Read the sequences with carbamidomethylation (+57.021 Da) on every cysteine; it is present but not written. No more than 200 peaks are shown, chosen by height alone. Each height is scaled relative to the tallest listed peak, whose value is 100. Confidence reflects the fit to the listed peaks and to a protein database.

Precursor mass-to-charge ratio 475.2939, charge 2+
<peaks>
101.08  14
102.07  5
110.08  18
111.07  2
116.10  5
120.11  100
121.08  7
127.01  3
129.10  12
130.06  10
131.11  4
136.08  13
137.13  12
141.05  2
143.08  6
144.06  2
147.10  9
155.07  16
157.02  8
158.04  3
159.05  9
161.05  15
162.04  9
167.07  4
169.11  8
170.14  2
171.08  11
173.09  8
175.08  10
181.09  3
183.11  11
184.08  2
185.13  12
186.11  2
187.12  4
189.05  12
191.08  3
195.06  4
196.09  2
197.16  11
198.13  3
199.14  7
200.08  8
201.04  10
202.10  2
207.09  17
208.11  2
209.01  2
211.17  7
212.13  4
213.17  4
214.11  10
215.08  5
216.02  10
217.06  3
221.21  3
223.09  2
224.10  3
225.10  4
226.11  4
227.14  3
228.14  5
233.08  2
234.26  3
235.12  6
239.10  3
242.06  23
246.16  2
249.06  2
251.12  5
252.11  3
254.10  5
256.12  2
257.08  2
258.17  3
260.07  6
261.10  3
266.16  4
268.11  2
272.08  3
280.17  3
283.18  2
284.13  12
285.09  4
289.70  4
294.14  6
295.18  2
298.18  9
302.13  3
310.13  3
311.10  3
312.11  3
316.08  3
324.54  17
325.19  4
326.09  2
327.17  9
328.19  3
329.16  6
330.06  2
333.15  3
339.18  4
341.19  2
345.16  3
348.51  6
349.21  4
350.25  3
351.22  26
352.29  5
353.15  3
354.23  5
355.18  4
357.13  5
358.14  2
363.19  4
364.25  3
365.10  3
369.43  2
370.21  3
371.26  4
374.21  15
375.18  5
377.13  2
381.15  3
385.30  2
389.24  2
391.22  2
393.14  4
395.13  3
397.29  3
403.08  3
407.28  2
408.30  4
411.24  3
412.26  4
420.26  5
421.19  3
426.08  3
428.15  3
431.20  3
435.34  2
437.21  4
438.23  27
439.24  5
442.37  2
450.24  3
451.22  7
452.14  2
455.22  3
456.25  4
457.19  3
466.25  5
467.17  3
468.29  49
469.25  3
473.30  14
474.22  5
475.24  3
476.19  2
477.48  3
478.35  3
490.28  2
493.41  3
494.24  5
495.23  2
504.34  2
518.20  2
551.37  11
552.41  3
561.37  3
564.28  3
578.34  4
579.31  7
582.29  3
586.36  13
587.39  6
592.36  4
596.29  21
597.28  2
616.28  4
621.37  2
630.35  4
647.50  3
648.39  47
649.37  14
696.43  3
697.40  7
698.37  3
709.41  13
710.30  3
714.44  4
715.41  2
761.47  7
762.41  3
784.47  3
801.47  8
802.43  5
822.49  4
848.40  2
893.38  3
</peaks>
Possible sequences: {"TSLPLSPVK(+8)": "99%"}
Modifications: a heavy SILAC label on K9
Calculated monoisotopic mass: 948.5735 Da
Precursor mass error: -0.3 ppm
From protein: Ankyrin repeat and LEM domain-containing protein 2 (ANKLE2, Q86XL3)
Interpreted peaks: 155.07 = y1, 161.05 = a2, 171.08 = b2-H2O, 189.05 = b2, 284.13 = b3-H2O, 302.13 = b3, 351.22 = y3, 352.29 = y3+i, 438.23 = y4, 439.24 = y4+i, 494.24 = b5-H2O, 495.23 = b5-H2O+i, 551.37 = y5, 552.41 = y5+i, 648.39 = y6, 649.37 = y6+i, 761.47 = y7, 762.41 = y7+i

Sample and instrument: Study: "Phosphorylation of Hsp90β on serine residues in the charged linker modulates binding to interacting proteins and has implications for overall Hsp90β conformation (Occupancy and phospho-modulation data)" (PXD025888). The sample material stems from Homo sapiens. Instrument used: Orbitrap Fusion. Fragment masses are of low resolution, good to about 0.5 m/z.